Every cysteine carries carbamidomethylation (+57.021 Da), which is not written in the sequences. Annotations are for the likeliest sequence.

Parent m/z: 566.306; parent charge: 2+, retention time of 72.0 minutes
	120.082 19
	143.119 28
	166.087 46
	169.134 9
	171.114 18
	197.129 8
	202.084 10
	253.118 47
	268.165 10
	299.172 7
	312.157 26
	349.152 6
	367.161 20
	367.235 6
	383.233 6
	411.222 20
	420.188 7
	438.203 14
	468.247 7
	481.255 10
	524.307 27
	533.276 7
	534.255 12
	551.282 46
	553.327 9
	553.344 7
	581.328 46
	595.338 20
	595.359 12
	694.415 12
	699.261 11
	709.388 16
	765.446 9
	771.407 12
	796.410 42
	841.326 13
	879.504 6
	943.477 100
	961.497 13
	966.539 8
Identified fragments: 166.087 = y1+; 253.118 = y2+; 367.161 = y3+; 438.203 = y4+; 551.282 = y5+; 961.497 = y9+; 171.114 = b2+; 268.165 = b3+; 367.235 = b4+; 581.328 = b6+; 694.415 = b7+; 765.446 = b8+; 879.504 = b9+; 966.539 = b10+; 349.152 = y3-H2O+; 420.188 = y4-H2O+; 533.276 = y5-H2O+; 534.255 = y5-NH3+; 943.477 = y9-H2O+; 143.119 = a2+; 169.134 = internal PV-CO; 197.129 = internal PV; 202.084 = internal NS; 299.172 = internal LAN; 312.157 = internal PVD; 411.222 = internal PVDV; 524.307 = internal PVDVL; 120.082 = imm(F)
Top hit: GLPVDVLANSF
Reliability: 0.99
Mods: none | Formula: C52H82N12O16 | Calculated mass: 1130.5972 Da | Intensity explained: 78% | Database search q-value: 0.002 | Order not fixed by the main ion series: G1-L2, D5-V6

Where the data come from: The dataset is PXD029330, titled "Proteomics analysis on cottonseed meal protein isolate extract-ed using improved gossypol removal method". Sample from Gossypium hirsutum. The study developed an alkaline extraction with an acidified ethanol gossypol-removal step to make a cottonseed meal protein isolate fit for human food. Label-free shotgun proteomics compared the isolate before and after gossypol removal, with three biological replicates each. Digestibility fractions from an in vitro pepsin and trypsin/chymotrypsin assay were also profiled. Conditions of this sample: material: cottonseed meal protein isolate; treatment: gossypol removal (phosphoric acid in ethanol). The digest was prepared with trypsin. MS instrument: TripleTOF 6600.